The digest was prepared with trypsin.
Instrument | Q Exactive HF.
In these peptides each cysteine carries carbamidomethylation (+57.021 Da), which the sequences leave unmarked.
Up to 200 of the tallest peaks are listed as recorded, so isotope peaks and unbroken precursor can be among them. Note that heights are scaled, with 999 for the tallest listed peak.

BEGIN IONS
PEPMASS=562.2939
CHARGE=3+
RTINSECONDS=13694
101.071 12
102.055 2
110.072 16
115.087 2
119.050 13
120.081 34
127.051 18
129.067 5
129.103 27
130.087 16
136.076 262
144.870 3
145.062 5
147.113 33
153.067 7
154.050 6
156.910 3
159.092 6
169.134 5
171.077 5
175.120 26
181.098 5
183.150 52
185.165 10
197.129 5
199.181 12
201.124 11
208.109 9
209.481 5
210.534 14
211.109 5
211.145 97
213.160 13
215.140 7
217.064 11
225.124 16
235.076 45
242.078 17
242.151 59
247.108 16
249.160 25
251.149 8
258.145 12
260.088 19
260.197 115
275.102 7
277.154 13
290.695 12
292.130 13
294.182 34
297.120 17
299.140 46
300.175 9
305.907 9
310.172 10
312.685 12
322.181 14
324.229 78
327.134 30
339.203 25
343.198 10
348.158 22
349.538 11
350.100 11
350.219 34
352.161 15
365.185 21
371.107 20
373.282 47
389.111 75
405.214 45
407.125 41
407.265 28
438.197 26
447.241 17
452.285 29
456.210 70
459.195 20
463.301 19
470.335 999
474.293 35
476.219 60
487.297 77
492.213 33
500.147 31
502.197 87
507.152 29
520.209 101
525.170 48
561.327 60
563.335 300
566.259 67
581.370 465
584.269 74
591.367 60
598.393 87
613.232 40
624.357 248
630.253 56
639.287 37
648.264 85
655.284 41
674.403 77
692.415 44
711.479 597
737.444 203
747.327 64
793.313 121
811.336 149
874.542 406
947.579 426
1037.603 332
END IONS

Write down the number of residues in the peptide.
14 amino acid residues.

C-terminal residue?
Lysine, K.

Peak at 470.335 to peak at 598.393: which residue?
Peak-to-peak difference 128.058; matches glutamine (Q), residue mass 128.059.

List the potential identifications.
GDSM[+15.9949]LQYYLQPLLK (confidence 99%)

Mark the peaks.
  101.07 imm. Q
  129.10 y1-H2O
  130.09 y1-NH3
  136.08 imm. Y
  145.06 a2
  147.11 y1
  183.15 PL-CO internal
  211.15 PL internal
  217.06 SM[+15.9949]-H2O internal
  235.08 SM[+15.9949] internal
  242.08 b3-H2O
  242.15 LQ internal
  249.16 YL-CO internal
  260.09 b3
  260.20 y2
  277.15 YL internal
  292.13 QY internal
  299.14 YY-CO internal
  324.23 PLL internal
  327.13 YY internal
  339.20 LQP internal
  348.16 SM[+15.9949]L internal
  350.10 DSM[+15.9949] internal
  373.28 y3
  389.11 b4-H2O
  405.21 LQY internal
  407.13 b4
  452.29 LQPL internal
  456.21 b5-CH4SO
  470.34 y4
  476.22 SM[+15.9949]LQ internal
  492.21 a5
  502.20 b5-H2O
  520.21 b5
  581.37 y5-NH3
  584.27 b6-CH4SO
  598.39 y5
  630.25 b6-H2O
  648.26 b6
  711.48 y6
  747.33 b7-CH4SO
  793.31 b7-H2O
  811.34 b7
  874.54 y7
  1037.60 y8

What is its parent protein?
acid phosphatase (BN1205_070530, A0A0F7VDV9, Toxoplasma gondii), residues 267 to 280.

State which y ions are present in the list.
y1, y2, y3, y4, y5, y6, y7 and y8.

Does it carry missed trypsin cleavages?
No, none.

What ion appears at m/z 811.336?
The identity of the m/z 811.336 peak is b7: the first 7 residues (GDSMLQY), charge 1+.